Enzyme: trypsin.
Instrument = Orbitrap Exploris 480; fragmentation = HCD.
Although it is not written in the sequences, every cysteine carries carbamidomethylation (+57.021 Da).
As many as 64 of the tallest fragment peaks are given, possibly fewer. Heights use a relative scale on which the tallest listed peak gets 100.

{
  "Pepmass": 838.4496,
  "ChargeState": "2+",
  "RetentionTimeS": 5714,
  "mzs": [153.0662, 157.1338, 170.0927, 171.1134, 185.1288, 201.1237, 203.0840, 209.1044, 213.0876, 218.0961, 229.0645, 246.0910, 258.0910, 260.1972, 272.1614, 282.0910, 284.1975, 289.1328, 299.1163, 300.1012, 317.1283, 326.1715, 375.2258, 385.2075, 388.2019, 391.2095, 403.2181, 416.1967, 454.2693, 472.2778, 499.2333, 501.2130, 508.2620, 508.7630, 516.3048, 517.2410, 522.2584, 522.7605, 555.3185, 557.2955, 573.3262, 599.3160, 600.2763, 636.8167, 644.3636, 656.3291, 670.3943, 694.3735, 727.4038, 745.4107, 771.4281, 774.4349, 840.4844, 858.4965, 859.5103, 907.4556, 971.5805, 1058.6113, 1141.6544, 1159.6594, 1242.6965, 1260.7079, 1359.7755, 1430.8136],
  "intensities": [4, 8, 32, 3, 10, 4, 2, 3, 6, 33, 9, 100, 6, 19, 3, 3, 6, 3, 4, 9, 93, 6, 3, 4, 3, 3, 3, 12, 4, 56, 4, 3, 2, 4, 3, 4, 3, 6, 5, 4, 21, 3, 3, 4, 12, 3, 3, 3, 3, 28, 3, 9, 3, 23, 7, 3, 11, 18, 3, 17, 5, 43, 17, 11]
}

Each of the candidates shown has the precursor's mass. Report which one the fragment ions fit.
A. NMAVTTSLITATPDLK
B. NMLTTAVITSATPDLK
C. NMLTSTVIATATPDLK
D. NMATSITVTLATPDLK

Option A.

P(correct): 0.99
Explained peaks:
246.0910,b2
317.1283,b3
472.2778,y4
1260.7079,y12
218.0961,a2
745.4107,y7
858.4965,y8
573.3262,y5
260.1972,y2
1058.6113,y10
1159.6594,y11
1359.7755,y13
416.1967,b4
644.3636,y6
971.5805,y9
1430.8136,y14
300.1012,b3-NH3
229.0645,b2-NH3
213.0876,internal PD
326.1715,internal PDL
1242.6965,y12-H2O
555.3185,y5-H2O
201.1237,internal VT
499.2333,b5-H2O
517.2410,b5
299.1163,b3-H2O
454.2693,y4-H2O
727.4038,y7-H2O
289.1328,a3
272.1614,internal AVT
403.2181,internal TTSL
375.2258,y3
840.4844,y8-H2O
171.1134,internal AV
600.2763,b6-H2O
1141.6544,y11-H2O
388.2019,a4
203.0840,internal MA